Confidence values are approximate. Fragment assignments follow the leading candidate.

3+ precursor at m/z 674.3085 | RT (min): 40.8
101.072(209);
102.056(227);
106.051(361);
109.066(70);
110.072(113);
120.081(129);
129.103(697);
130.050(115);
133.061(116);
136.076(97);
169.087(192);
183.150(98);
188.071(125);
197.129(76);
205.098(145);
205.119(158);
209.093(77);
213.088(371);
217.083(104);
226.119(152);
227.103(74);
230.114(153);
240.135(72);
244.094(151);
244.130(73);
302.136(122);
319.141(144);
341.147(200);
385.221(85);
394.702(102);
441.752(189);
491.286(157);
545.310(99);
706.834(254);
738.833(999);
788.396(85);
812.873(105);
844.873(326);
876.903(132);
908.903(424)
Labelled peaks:
106.05	y(1) +S
205.12	y(2) +V
385.22	b(3) +RLD
738.83	b(13)++
844.87	b(15)++ +PD
908.90	b(16)++ +Q
244.09	int AGD
341.15	int PDQ
101.07	Q immonium
102.06	E immonium
120.08	F immonium
Peptide call: RLDDRM(+15.99)PFEGAGDPDQVS
Probability correct: 90%
Other possibilities: none close
Modified residues: oxidation on M6
Calculated monoisotopic mass: 2019.8956 Da
Error: +4.0 ppm
Share of listed intensity explained: 43%
Cleavages seen: 5 of 17
Precursor neutral mass: 2019.904 Da
Order not shown by the fragments: R1-D3, D4-D13, P14-D15

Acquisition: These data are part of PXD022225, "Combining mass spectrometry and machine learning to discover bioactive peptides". Species of origin: Mus musculus. Conditions of this sample: material: brain; strain: C57BL/KS; genotype: Lepr db/+; health: lean control; time: age 15 weeks. Enzyme field: none; sample not digested. Frag. method: HCD.